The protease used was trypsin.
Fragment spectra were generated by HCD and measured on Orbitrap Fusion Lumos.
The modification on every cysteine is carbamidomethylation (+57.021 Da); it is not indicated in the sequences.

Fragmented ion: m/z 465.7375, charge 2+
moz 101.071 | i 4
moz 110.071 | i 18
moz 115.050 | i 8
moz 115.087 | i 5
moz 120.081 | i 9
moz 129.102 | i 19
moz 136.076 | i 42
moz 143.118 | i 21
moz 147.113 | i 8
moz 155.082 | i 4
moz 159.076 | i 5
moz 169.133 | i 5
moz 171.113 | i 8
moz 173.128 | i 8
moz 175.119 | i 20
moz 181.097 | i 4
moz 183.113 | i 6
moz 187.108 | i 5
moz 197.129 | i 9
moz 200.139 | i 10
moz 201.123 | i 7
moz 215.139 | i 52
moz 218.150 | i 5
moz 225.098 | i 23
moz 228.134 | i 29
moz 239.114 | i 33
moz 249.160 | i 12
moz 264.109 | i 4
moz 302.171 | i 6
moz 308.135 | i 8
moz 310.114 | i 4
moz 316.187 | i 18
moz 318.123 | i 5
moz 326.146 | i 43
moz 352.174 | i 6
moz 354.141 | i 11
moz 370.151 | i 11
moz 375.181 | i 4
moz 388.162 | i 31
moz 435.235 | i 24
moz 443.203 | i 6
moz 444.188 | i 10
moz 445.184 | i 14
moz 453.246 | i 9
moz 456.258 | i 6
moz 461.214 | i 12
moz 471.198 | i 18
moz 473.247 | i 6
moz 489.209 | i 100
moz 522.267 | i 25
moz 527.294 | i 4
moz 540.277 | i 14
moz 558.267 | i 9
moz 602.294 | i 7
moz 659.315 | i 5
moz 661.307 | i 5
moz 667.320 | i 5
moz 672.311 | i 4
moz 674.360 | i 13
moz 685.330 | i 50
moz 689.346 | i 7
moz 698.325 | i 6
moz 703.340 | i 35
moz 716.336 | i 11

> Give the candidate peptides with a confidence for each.
GGIYSHTPV
P(correct): 99%

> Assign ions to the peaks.
110.07 [H immonium]; 115.05 [b2]; 136.08 [Y immonium]; 197.13 [y2-H2O]; 200.14 [a3]; 215.14 [y2]; 228.13 [b3]; 308.14 [internal SHT-H2O]; 316.19 [y3]; 326.15 [internal SHT]; 352.17 [y6²⁺]; 370.15 [internal YSH-H2O]; 388.16 [internal YSH]; 435.24 [y4-H2O]; 453.25 [y4]; 489.21 [internal YSHT]; 522.27 [y5-H2O]; 540.28 [y5]; 685.33 [y6-H2O]; 698.33 [b7-H2O]; 703.34 [y6]; 716.34 [b7]

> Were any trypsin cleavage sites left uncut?
None present.

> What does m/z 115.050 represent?
m/z 115.050 is assigned as b2, that is, the first 2 residues (GG), charge 1+.

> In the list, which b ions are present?
b2, b3 and b7.

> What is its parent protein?
Tubulointerstitial nephritis antigen-like (TINAGL1, Q9GZM7), residues 378 to 386.